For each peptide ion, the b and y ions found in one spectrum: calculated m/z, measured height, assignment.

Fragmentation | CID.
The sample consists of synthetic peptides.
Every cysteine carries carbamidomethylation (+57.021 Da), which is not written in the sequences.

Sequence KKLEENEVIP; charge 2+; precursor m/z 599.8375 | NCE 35
229.155 [2] [y2]
485.764 [4] [b8^2]
499.324 [1] [b4]
542.306 [100] [b9^2]
571.309 [1] [y5]
742.409 [1] [b6]
970.520 [6] [b8]
1083.604 [19] [b9]

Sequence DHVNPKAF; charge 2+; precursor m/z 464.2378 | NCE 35
166.086 [43] [y1]
237.123 [33] [y2]
253.093 [87] [b2]
288.661 [4] [y5^2]
338.195 [4] [y6^2]
346.180 [24] [b6^2]
352.162 [61] [b3]
365.218 [17] [y3]
381.698 [100] [b7^2]
406.724 [30] [y7^2]
563.257 [9] [b5]
576.314 [46] [y5]
675.382 [61] [y6]
691.352 [48] [b6]
762.389 [15] [b7]

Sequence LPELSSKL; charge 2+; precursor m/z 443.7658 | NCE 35
132.102 [1] [y1]
211.144 [6] [b2]
260.197 [1] [y2]
340.187 [7] [b3]
347.229 [2] [y3]
378.219 [6] [b7^2]
387.224 [100] [y7^2]
434.261 [18] [y4]
453.271 [2] [b4]
540.303 [2] [b5]
547.345 [9] [y5]
627.335 [2] [b6]
676.388 [17] [y6]
755.430 [8] [b7]
773.440 [16] [y7]

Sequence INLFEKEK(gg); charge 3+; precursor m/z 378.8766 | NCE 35
195.603 [2] [y2^2]
228.134 [33] [b2]
259.650 [3] [y3^2]
261.156 [15] [y1]
324.172 [3] [y4^2]
341.218 [49] [b3]
373.216 [5] [b6^2]
390.198 [3] [y2]
397.706 [30] [y5^2]
437.737 [5] [b7^2]
454.248 [57] [y6^2]
488.287 [22] [b4]
511.269 [100] [y7^2]
518.293 [6] [y3]
617.329 [1] [b5]
647.336 [19] [y4]
794.404 [11] [y5]

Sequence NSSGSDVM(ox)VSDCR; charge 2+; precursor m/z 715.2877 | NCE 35
202.082 [3] [b2]
289.114 [1] [b3]
335.150 [47] [y2]
433.168 [4] [b5]
450.177 [27] [y3]
537.209 [100] [y4]
542.724 [1] [y9^2]
548.195 [14] [b6]
571.234 [5] [y10^2]
614.750 [62] [y11^2]
636.277 [47] [y5]
647.263 [19] [b7]
658.266 [19] [y12^2]
783.312 [87] [y6]
794.299 [15] [b8]
882.381 [32] [y7]
893.367 [41] [b9]
980.399 [13] [b10]
997.408 [32] [y8]
1084.440 [20] [y9]
1095.426 [23] [b11]
1141.461 [45] [y10]
1228.493 [24] [y11]
1255.457 [2] [b12]

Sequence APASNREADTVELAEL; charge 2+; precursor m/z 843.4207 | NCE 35
441.209 [1] [b5]
445.266 [3] [y4]
556.770 [3] [b11^2]
574.308 [6] [y5]
597.310 [4] [b6]
621.291 [18] [b12^2]
673.377 [3] [y6]
677.833 [38] [b13^2]
713.352 [45] [b14^2]
726.353 [7] [b7]
759.376 [2] [y14^2]
774.424 [3] [y7]
777.873 [100] [b15^2]
797.390 [7] [b8]
807.902 [3] [y15^2]
912.417 [9] [b9]
1013.465 [6] [b10]
1089.531 [2] [y10]
1112.533 [25] [b11]
1241.576 [15] [b12]
1354.660 [9] [b13]
1425.697 [6] [b14]

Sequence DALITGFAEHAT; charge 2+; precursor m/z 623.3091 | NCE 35
187.071 [3] [b2]
300.155 [37] [b3]
328.162 [6] [y3]
413.239 [29] [b4]
457.204 [9] [y4]
473.735 [4] [y9^2]
514.287 [29] [b5]
528.241 [35] [y5]
530.277 [16] [y10^2]
563.780 [28] [b11^2]
565.796 [2] [y11^2]
571.309 [8] [b6]
675.310 [11] [y6]
718.377 [16] [b7]
732.331 [48] [y7]
789.414 [9] [b8]
833.379 [100] [y8]
918.457 [8] [b9]
946.463 [32] [y9]
1055.516 [6] [b10]
1059.547 [2] [y10]
1126.553 [6] [b11]

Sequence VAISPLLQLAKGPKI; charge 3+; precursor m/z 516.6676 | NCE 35
171.113 [7] [b2]
284.197 [2] [b3]
371.229 [2] [b4]
468.282 [2] [b5]
589.387 [15] [y11^2]
632.903 [34] [y12^2]
689.445 [100] [y13^2]
724.964 [33] [y14^2]
726.487 [7] [y7]